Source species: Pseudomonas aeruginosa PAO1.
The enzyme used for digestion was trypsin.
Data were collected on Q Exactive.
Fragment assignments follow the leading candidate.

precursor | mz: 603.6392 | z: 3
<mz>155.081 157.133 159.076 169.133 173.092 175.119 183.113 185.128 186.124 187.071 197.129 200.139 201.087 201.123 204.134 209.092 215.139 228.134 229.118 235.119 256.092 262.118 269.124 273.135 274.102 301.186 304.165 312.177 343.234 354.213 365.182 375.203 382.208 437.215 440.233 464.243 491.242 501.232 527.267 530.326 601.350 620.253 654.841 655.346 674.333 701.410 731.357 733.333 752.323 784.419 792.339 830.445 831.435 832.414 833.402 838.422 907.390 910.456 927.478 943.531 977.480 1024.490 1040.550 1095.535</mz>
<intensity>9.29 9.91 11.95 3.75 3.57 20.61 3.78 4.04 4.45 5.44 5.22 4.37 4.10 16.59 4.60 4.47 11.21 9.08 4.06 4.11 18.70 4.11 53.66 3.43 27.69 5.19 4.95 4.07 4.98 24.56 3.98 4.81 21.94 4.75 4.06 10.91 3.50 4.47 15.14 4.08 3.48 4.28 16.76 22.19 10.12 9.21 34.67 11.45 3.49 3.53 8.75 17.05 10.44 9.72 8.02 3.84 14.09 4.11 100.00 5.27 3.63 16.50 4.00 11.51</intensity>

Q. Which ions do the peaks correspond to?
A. y8 927.48, internal-NPG 269.12, y6 731.36, b3 274.10, y12^2 13C 655.35, internal-LNPG 382.21, y1 175.12, b3-H2O 256.09, y12^2 654.84, internal-DL-CO 201.12, y4 527.27, b2 159.08, y8^2 464.24, y5 674.33, internal-PG 155.08, internal-LN 228.13, internal-PV 197.13, internal-VGF 304.17, b5 501.23, internal-LN-CO 200.14, y8-NH3 910.46, y2 312.18, internal-DL 229.12, y3 440.23, y9 1040.55, internal-PV-CO 169.13, b8-NH3 752.32

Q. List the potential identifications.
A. ASDLNPGNLPVGFSQHR (firm, 99%)

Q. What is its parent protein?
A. Cytochrome c domain-containing protein (PA1941, Q9I2G3), residues 102 to 118.

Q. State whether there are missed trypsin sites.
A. No.

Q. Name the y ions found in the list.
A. y1, y2, y3, y4, y5, y6, y8, y9 and y12.